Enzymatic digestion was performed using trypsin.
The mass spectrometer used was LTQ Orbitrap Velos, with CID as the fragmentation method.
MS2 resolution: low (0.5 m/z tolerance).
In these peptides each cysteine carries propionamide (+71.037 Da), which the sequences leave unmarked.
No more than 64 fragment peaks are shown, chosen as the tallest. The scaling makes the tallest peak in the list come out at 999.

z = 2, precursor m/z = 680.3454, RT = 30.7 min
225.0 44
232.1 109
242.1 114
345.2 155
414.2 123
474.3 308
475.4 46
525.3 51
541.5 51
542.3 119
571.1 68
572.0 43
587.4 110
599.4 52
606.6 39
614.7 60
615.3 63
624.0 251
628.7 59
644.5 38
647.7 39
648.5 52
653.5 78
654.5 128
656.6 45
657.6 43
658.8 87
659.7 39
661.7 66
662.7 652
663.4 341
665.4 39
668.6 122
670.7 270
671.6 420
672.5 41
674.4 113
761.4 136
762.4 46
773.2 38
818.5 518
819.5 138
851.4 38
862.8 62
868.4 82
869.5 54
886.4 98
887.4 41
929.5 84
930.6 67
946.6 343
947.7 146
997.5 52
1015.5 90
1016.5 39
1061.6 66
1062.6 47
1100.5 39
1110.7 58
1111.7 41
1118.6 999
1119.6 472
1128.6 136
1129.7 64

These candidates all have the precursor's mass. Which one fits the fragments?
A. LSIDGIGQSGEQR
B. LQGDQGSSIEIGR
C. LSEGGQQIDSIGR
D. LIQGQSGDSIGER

B, that is, LQGDQGSSIEIGR. Looking at matched b and y ions, we get 4 for A, 19 for B, 6 for C and 3 for D.

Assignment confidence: very strong, 99%
Peak labels:
232.1	y(2)
345.2	y(3)
474.3	y(4)
587.4	y(5)
674.4	y(6)
761.4	y(7)
818.5	y(8)
946.6	y(9)
1061.6	y(10)
1118.6	y(11)
624.0	y(12)^2
242.1	b(2)
414.2	b(4)
542.3	b(5)
599.4	b(6)
773.2	b(8)
886.4	b(9)
1015.5	b(10)
1128.6	b(11)
929.5	y(9)-NH3
225.0	b(2)-NH3
525.3	b(5)-NH3
868.4	b(9)-H2O
997.5	b(10)-H2O
1110.7	b(11)-H2O
671.6	precursor-H2O^2
475.4	y(4) iso1
762.4	y(7) iso1
819.5	y(8) iso1
887.4	b(9) iso1
947.7	y(9) iso1
1016.5	b(10) iso1
1062.6	y(10) iso1
1111.7	b(11)-H2O iso1
1119.6	y(11) iso1
1129.7	b(11) iso1